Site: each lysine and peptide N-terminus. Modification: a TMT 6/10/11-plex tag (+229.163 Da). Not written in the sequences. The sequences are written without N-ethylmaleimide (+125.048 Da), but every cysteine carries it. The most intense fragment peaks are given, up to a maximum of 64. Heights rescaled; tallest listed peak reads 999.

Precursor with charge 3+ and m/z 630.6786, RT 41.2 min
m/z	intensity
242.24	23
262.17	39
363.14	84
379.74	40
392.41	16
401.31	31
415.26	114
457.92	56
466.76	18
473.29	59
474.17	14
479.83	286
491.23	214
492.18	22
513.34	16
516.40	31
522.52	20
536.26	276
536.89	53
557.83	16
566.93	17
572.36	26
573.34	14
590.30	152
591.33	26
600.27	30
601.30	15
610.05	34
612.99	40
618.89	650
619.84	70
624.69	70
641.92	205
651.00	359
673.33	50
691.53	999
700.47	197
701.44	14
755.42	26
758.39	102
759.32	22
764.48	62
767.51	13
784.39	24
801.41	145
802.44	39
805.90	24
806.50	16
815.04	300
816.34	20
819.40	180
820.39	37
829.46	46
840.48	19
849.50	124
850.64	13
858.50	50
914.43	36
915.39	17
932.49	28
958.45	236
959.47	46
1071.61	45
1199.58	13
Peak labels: 262.17 [y2 +SR], 363.14 [y3 +T], 491.23 [y4 +Q], 590.30 [y5 +V], 819.40 [y7 +QT], 932.49 [y8 +L], 516.40 [b3 +QSA], 758.39 [b5 +LE], 829.46 [b6 +A], 415.26 [b6^2], 958.45 [b7 +E], 479.83 [b7^2], 1071.61 [b8 +L], 536.26 [b8^2], 1199.58 [b9 +Q], 600.27 [b9^2], 651.00 [b10^2 +T], 700.47 [b11^2 +V], 764.48 [b12^2 +Q], 815.04 [b13^2 +T], 858.50 [b14^2 +S], 473.29 [y4-18], 572.36 [y5-18], 673.33 [y6-18], 401.31 [y7-18^2], 641.92 [b10-18^2], 755.42 [b12-18^2], 805.90 [b13-18^2], 849.50 [b14-18^2], 691.53 [b11-18^2 or y6], 801.41 [a6 or y7-18], 474.17 [y4-18 iso1], 492.18 [y4 iso1], 759.32 [b5 iso1], 820.39 [y7 iso1], 959.47 [b7 iso1]
Top candidate: QSALEAELQTVQTSR (secure)
Mods: only the fixed ones
Precursor mass error: +4.4 ppm
Bond coverage: 11 of 14
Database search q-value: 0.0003
Protein match: Utrophin (Utrn, E9Q6R7)
Position in protein: 2433-2447
Order not fixed by the main ion series: Q1-A3, L4-E5

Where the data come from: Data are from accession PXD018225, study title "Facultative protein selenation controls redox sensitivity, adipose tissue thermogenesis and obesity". Origin (species): Mus musculus. enzyme=trypsin. Mass spectrometer LTQ Orbitrap Velos, fragmentation CID. Fragment m/z values are accurate only to about 0.5.